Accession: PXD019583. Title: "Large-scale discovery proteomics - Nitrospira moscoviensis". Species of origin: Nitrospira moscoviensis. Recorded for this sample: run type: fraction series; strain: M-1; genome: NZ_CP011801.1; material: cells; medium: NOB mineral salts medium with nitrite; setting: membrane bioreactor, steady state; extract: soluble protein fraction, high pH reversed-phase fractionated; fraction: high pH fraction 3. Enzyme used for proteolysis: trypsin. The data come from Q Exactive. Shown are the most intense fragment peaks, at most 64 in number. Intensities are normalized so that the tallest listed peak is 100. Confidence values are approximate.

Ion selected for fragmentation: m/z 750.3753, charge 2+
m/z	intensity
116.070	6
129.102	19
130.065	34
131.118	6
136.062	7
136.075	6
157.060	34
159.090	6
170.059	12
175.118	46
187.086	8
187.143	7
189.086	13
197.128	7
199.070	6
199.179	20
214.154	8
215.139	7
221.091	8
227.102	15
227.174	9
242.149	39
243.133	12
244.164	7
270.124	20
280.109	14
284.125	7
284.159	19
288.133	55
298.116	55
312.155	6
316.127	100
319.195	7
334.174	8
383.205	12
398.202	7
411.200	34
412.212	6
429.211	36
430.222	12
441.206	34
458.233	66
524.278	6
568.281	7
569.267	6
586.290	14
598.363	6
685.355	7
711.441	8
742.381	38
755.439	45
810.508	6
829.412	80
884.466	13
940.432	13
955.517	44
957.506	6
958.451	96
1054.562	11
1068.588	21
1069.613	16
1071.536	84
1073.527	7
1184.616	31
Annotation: b2+ (316.127); y9+ (958.451); y10+ (1071.536); y8+ (829.412); y4+ (458.233); a2+ (288.133); b2-H2O+ (298.116); y1+ (175.118); y7+ (742.381); b3+ (429.211); b3-H2O+ (411.200); y4-NH3+ (441.206); y11+ (1184.616); int II-CO (199.179); y5+ (586.290); int IE (243.133); int II (227.174); y6-H2O++ (334.174); int IE-CO (215.139); y6+ (685.355); y5-H2O+ (568.281); int PGE (284.125); b4-H2O+ (524.278); Imm-W (159.090); y5-NH3+ (569.267)
Potential peptides:
* EWIIESGVQPGER: 99%
Chemical formula: C66H102N18O22
Mass error: -3.7 ppm
Share of listed intensity explained: 62%
From protein: RND efflux system, membrane fusion protein (NITMOv2_0024, A0A0K2G6A9)
Protein's organism: Nitrospira moscoviensis
Observed mass: 1498.736 Da